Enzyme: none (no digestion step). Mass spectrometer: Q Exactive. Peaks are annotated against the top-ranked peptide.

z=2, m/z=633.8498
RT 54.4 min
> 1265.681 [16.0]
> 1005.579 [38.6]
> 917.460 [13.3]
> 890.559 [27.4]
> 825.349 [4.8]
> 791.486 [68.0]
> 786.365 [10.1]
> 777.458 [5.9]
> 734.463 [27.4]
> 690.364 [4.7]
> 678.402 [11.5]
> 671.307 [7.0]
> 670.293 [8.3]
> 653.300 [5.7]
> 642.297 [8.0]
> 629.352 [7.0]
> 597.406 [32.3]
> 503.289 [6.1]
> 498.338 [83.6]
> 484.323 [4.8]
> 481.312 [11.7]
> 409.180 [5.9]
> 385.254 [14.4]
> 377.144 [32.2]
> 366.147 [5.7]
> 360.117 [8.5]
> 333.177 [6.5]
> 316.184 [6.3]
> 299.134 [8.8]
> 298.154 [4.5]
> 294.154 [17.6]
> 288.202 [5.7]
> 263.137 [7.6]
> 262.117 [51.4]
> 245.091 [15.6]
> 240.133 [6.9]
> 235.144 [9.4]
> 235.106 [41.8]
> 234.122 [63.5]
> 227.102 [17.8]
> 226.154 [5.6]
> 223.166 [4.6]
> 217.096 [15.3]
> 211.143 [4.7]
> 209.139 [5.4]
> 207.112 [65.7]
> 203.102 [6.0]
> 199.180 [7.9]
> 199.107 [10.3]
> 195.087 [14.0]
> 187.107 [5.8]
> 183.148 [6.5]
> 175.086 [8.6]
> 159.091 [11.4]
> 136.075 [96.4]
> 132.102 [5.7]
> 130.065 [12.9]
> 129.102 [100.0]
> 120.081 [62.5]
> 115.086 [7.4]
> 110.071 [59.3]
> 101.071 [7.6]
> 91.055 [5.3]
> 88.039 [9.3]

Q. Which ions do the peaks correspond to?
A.
132.102  y1
288.202  y2
498.338  y4
597.406  y5
734.463  y6
791.486  y7
890.559  y8
1005.579  y9
503.289  y9^2
262.117  b2
377.144  b3
670.293  b6
481.312  y4-NH3
245.091  b2-NH3
360.117  b3-NH3
234.122  a2
642.297  a6
183.148  PI-CO internal
195.087  GH internal
211.143  PI internal
294.154  VGH internal
409.180  DVGH internal
88.039  imm. D
110.071  imm. H
120.081  imm. F

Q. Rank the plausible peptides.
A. NFDVGHVPIRL [0.99]